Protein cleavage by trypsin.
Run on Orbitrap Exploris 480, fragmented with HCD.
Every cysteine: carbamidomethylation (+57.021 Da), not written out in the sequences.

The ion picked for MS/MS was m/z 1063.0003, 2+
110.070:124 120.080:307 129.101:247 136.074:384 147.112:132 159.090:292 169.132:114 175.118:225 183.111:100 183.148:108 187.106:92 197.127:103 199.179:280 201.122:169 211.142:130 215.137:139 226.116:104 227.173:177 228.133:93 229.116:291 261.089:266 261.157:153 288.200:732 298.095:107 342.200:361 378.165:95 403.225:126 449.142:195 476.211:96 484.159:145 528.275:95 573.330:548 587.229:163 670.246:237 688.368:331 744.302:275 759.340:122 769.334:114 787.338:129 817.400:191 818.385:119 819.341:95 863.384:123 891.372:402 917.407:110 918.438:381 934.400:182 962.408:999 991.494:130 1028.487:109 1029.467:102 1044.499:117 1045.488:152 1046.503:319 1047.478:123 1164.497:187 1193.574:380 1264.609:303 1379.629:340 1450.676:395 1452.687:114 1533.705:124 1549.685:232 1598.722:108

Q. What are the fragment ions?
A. 175.12 -> y1 +R; 288.20 -> y2 +L; 403.23 -> y3 +D; 573.33 -> y5 +GI; 817.40 -> y7 +EN(+0.98); 918.44 -> y8 +T; 1046.50 -> y9 +Q; 1193.57 -> y10 +F; 1264.61 -> y11 +A; 1379.63 -> y12 +D; 1450.68 -> y13 +A; 227.17 -> b2 +II; 342.20 -> b3 +D; 528.28 -> b4 +W; 1028.49 -> y9-H2O; 1029.47 -> y9-NH3; 1533.71 -> y14-CH4SO; 199.18 -> a2; 201.12 -> int ID-CO; 229.12 -> int ID; 449.14 -> int DWM(+15.99); 120.08 -> immonium F; 159.09 -> immonium W

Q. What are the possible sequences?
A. IIDWM(+15.99)ADAFQTEN(+0.98)GIDLR (very strong)

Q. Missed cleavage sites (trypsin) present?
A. Zero missed sites.

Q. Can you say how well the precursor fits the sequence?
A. +1.3 ppm, based on a calculated m/z of 1062.9990.

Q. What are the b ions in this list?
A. b2, b3 and b4.